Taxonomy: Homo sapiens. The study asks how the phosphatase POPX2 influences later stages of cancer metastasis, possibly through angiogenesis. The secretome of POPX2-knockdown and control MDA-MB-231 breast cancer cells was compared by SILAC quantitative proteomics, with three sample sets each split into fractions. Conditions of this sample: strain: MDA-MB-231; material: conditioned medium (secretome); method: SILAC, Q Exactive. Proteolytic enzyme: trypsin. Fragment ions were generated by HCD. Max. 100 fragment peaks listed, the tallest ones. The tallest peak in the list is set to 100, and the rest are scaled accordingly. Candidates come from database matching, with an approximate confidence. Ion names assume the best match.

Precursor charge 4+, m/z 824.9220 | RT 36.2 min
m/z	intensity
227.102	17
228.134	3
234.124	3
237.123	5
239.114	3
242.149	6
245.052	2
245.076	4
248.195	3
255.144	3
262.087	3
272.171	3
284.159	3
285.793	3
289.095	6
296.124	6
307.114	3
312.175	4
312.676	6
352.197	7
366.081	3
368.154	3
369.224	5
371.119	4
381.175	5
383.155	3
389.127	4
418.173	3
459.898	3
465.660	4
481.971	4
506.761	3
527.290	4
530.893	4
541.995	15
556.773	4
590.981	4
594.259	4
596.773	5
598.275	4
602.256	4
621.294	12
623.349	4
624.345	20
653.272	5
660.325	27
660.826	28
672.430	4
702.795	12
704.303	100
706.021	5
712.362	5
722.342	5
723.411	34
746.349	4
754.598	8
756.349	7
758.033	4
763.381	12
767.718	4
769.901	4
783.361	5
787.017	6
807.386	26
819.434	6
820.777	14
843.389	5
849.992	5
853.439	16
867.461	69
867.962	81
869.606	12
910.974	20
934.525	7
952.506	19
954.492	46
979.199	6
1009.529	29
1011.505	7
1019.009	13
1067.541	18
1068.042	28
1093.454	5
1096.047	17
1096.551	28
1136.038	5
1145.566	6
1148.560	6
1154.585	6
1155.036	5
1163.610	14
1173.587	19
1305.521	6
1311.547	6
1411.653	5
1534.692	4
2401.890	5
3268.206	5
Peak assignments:
* 272.171 = y2 +PR
* 369.224 = y3 +P
* 527.290 = y5 +SA
* 624.345 = y6 +P
* 312.676 = y6 2+
* 723.411 = y7 +V
* 867.461 = y16 2+
* 910.974 = y17 2+ +S
* 954.492 = y18 2+ +S
* 1019.009 = y19 2+ +E
* 1067.541 = y20 2+ +P
* 1096.047 = y21 2+ +G
* 763.381 = y22 3+ +P
* 623.349 = b6
* 312.175 = b6 2+
* 853.439 = b8 +TE
* 952.506 = b9 +V
* 1009.529 = b10 +G
* 1163.610 = b12 +PG
* 255.144 = y2-NH3
* 352.197 = y3-NH3
* 284.159 = int. SPV
* 368.154 = int. HTE
* 381.175 = int. PGPE
* 867.962 = y16 2+ 13C
* 1068.042 = y20 2+ 13C
* 1096.551 = y21 2+ 13C
Proposed peptide: ITTVAHTEVGPGPESSPVVVRTDEDVPSAPPR
Conf.: fairly high
Theoretical neutral mass: 3295.6684 Da | Precursor error: -2.9 ppm | Share of listed intensity explained: 48% | Source protein: Receptor-type tyrosine-protein phosphatase S (PTPRS, Q13332) | Protein positions: 694-725 | Species: Homo sapiens